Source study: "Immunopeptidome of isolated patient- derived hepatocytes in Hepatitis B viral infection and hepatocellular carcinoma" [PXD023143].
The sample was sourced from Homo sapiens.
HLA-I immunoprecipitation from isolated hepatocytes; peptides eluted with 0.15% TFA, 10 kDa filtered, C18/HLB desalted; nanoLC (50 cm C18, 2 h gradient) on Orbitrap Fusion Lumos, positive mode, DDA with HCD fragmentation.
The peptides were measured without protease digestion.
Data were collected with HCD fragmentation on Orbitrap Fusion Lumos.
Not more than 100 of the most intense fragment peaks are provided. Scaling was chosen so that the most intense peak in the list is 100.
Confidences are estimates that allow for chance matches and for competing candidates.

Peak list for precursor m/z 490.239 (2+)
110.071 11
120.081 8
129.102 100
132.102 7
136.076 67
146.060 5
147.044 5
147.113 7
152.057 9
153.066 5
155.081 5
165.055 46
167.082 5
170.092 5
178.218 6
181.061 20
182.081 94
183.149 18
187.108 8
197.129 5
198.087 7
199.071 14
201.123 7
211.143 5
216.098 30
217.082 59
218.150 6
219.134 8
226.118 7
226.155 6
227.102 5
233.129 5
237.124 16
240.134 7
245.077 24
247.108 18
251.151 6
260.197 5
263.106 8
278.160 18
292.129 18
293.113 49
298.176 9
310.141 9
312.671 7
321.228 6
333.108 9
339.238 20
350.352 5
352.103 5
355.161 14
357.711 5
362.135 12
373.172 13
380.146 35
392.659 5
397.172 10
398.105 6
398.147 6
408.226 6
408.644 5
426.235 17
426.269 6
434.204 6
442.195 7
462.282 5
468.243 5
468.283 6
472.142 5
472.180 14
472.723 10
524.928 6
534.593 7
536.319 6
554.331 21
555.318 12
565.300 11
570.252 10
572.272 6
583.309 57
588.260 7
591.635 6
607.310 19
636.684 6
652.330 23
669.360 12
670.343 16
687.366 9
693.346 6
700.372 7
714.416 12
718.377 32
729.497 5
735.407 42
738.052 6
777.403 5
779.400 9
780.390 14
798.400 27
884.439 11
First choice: DEKPISQY - confident, 99%
PTMs: none
Elemental formula: C43H66N10O16
Share of listed intensity explained: 54%
Cleavages seen: 5 of 7
Protein: Antigen peptide transporter 2 (TAP2, Q03519)
Residues: 530-537
Order not shown by the fragments: D1-E2, P4-I5
Peak annotations:
| m/z | ion |
|---|---|
| 136.076 | immonium Y |
| 182.081 | y1 |
| 183.149 | internal PI-CO |
| 198.087 | internal SQ-H2O |
| 201.123 | internal IS |
| 211.143 | internal PI |
| 216.098 | internal SQ |
| 217.082 | a2 |
| 226.155 | internal KP |
| 227.102 | b4-NH3²⁺ |
| 245.077 | b2 |
| 292.129 | y2-H2O |
| 293.113 | y2-NH3 |
| 298.176 | internal PIS |
| 310.141 | y2 |
| 339.238 | internal KPI |
| 355.161 | b3-H2O |
| 373.172 | b3 |
| 380.146 | y3-NH3 |
| 397.172 | y3 |
| 426.235 | internal PISQ |
| 426.269 | internal KPIS |
| 468.283 | internal EKPI |
| 555.318 | a5 |
| 565.300 | b5-H2O |
| 583.309 | b5 |
| 607.310 | y5 |
| 652.330 | b6-H2O |
| 670.343 | b6 |
| 718.377 | y6-NH3 |
| 735.407 | y6 |
| 780.390 | b7-H2O |
| 798.400 | b7 |